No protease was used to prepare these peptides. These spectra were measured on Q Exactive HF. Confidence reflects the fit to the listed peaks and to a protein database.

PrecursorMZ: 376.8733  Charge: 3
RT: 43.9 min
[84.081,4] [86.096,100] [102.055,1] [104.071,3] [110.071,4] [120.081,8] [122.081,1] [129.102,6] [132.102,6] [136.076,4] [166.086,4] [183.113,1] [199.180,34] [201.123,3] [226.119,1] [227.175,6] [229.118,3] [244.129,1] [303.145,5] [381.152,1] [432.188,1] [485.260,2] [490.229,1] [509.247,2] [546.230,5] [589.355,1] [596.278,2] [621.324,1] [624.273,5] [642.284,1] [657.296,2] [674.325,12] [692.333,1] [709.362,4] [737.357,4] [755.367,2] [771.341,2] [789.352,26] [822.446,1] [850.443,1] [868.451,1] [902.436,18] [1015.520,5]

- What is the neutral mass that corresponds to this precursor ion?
  Multiplying (m/z − 1.00728) by 3 gives a neutral mass of 1127.598 Da.

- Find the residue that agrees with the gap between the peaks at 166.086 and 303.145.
  The difference is 137.059, which corresponds to histidine (H), residue mass 137.059.

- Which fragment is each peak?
  84.081 is immonium K-NH3, 86.096 is immonium L/I, 102.055 is immonium E, 110.071 is immonium H, 120.081 is immonium F, 166.086 is y1, 199.180 is a2, 201.123 is int ID-CO, 227.175 is b2, 229.118 is int ID, 244.129 is int DK, 303.145 is y2, 381.152 is int NEH, 432.188 is y3, 509.247 is int KNEH, 546.230 is y4, 657.296 is y5-NH3, 674.325 is y5, 771.341 is y6-H2O, 789.352 is y6, 902.436 is y7, 1015.520 is y8

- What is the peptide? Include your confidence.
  {"LIIDKNEHF": 0.99}

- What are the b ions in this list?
  b2.

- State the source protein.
  Probable JmjC domain-containing histone demethylation protein 2C (JMJD1C, Q15652, Homo sapiens), residues 703 to 711.

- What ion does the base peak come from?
  The ion observed at m/z 86.096 is immonium L/I. It represents the immonium ion of leucine or isoleucine.